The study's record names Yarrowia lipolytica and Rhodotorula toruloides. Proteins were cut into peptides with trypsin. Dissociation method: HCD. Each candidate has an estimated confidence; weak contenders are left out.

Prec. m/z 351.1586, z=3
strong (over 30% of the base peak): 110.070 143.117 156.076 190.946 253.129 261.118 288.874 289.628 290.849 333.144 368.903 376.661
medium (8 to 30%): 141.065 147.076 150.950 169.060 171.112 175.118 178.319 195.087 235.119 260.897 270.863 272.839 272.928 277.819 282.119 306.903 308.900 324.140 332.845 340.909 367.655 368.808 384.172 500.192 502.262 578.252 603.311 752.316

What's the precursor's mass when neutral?
A neutral mass of 1050.454 Da follows from (m/z − 1.00728) × 3.

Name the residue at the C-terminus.
It is histidine (H).

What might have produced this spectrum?
EGLSSGHMPH - 99%

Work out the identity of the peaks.
110.070 [imm(H)], 143.117 [internal GL-CO], 156.076 [y1], 169.060 [b2-H2O], 171.112 [internal GL], 195.087 [internal GH], 235.119 [y2-H2O], 253.129 [y2], 261.118 [y4^2+], 282.119 [internal SGH], 289.628 [y5^2+], 324.140 [y6-H2O^2+], 333.144 [y6^2+], 367.655 [y7-H2O^2+], 376.661 [y7^2+], 384.172 [y3], 578.252 [y5], 752.316 [y7]

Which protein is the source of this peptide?
Thiosulfate sulfurtransferase (AAT19DRAFT_16217, A0A2T0A628, Rhodotorula toruloides), residues 259 to 268 (other genes whose proteins hold it: 5).

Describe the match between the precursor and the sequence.
m/z (calc) = 351.1590; error = -1.2 ppm.

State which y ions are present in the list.
y1, y2, y3, y4, y5, y6 and y7.

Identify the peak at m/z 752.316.
m/z 752.316 is identified as y7, representing the last 7 residues (SSGHMPH), charge 1+.